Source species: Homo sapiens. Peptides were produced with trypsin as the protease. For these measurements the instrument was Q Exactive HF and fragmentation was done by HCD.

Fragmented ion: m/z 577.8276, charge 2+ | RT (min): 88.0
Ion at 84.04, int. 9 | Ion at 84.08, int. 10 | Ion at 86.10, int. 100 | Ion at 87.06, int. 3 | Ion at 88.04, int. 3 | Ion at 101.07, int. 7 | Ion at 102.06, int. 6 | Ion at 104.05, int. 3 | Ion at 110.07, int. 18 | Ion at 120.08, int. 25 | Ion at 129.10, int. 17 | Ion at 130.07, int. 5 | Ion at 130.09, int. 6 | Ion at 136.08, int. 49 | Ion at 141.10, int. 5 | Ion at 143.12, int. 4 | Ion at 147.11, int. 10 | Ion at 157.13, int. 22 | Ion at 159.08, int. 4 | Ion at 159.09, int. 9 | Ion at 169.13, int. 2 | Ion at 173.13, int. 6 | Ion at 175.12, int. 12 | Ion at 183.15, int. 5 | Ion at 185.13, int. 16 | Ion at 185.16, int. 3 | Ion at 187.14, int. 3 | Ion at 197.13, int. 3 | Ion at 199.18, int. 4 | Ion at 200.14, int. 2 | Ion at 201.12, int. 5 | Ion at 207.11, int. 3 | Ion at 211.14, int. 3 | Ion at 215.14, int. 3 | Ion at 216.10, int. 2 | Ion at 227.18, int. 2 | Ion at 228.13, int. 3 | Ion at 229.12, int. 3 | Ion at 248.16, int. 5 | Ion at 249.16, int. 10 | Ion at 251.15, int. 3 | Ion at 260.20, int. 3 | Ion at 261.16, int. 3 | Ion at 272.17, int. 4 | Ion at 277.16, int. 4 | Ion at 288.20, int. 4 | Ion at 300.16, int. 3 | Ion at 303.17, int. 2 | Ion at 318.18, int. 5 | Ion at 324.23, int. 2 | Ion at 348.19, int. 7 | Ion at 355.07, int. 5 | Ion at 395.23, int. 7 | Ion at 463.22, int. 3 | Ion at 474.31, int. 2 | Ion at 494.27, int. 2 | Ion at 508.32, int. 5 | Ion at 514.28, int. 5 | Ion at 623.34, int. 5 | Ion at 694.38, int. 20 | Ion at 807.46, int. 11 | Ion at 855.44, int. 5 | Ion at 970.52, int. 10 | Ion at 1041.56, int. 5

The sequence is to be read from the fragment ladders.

With m/z 577.8276 and charge 2+, the precursor has a neutral mass of 1153.641 Da.

y ions: C-terminus first, starting mass water plus a proton (19.018):
y1 147.11: +128.09 = K
y2 248.16: +101.05 = T
y3 395.23: +147.07 = F
y4 508.32: +113.09 = L/I
y5 623.34: +115.02 = D
y6 694.38: +71.04 = A
y7 807.46: +113.08 = L/I
y8 970.52: +163.06 = Y
y9 1041.56: +71.04 = A
MH+ - last y ion: 113.09 = L/I

Start at 1.007 (a proton) and follow the b series from the N-terminus:
b2 185.13: +184.12 = a gap (could be A + L/I, in either order)
b3 348.19: +163.06 = Y

The peptide LAYLADIFTK is the match, with a theoretical mass of 1153.638 Da. Note that the steps do not separate L from I.

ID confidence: high
Assigned peaks: 84.08 immonium K-NH3 | 86.10 immonium L/I | 88.04 immonium D | 120.08 immonium F | 129.10 y1-H2O | 130.09 y1-NH3 | 136.08 immonium Y | 147.11 y1 | 157.13 a2 | 185.13 b2 | 201.12 int DI-CO | 229.12 int DI | 248.16 y2 | 249.16 int YL-CO | 261.16 int IF | 277.16 int YL | 303.17 y5-H2O 2+ | 348.19 b3 | 395.23 y3 | 463.22 int YLAD | 508.32 y4 | 623.34 y5 | 694.38 y6 | 807.46 y7 | 970.52 y8 | 1041.56 y9